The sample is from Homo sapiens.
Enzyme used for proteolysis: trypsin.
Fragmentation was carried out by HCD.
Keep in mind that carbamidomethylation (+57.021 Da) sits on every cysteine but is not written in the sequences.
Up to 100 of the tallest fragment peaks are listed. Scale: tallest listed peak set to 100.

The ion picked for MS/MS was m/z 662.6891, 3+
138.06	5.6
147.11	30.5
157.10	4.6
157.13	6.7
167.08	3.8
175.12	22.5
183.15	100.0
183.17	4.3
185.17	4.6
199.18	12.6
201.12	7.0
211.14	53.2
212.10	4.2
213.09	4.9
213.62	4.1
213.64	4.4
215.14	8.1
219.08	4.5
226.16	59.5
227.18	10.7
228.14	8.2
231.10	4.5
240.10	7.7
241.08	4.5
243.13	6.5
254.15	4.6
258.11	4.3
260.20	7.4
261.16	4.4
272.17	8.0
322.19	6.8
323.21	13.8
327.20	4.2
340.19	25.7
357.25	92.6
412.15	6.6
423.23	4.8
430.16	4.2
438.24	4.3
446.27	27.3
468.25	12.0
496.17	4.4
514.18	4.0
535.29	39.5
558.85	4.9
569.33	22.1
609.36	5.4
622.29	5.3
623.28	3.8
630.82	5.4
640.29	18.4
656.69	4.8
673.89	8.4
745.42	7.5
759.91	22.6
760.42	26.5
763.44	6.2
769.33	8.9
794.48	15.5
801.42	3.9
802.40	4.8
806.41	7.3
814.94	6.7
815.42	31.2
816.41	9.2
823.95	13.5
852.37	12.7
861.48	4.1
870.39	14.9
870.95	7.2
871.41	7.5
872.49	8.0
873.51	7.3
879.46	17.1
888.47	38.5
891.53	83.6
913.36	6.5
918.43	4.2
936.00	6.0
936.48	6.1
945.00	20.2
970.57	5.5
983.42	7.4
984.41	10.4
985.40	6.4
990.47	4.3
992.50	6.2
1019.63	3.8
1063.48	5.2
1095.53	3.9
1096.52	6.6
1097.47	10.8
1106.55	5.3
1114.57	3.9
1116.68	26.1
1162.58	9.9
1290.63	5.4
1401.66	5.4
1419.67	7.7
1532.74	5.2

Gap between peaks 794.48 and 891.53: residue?
The two peaks differ by 97.05; this matches proline (P), residue mass 97.05.

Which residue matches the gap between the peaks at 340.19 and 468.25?
The separation is 128.06, consistent with glutamine (Q) at residue mass 128.06.

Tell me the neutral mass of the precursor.
Subtract 1.00728 from the m/z and multiply the result by 3: 1985.045 Da.

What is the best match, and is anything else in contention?
#1 PLEQGDETPKPPKPDPLK (confident, 99%)

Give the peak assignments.
147.11 (y1); 183.15 (a2); 211.14 (b2); 213.09 (internal PD); 215.14 (internal LE-CO); 226.16 (internal PK); 231.10 (internal ET); 240.10 (internal EQ-H2O); 243.13 (internal LE); 258.11 (internal EQ); 260.20 (y2); 323.21 (internal PKP); 327.20 (internal TPK); 340.19 (b3); 357.25 (y3); 423.23 (internal PDPL); 430.16 (internal EQGD); 438.24 (internal PKPD); 446.27 (y8++); 468.25 (b4); 535.29 (internal PPKPD); 558.85 (y10++); 569.33 (y5); 609.36 (y11++); 622.29 (b6-H2O); 640.29 (b6); 656.69 (precursor-H2O+++); 673.89 (y12++); 759.91 (y14++); 769.33 (b7); 794.48 (y7); 806.41 (b15-H2O++); 814.94 (y15-H2O++); 815.42 (b15++); 823.95 (y15++); 852.37 (b8-H2O); 870.39 (b8); 879.46 (y16-H2O++); 888.47 (y16++); 891.53 (y8); 936.00 (y17-H2O++); 936.48 (y17-NH3++); 945.00 (y17++); 1019.63 (y9); 1095.53 (b10); 1116.68 (y10)

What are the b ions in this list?
b2, b3, b4, b6, b7, b8, b10 and b15.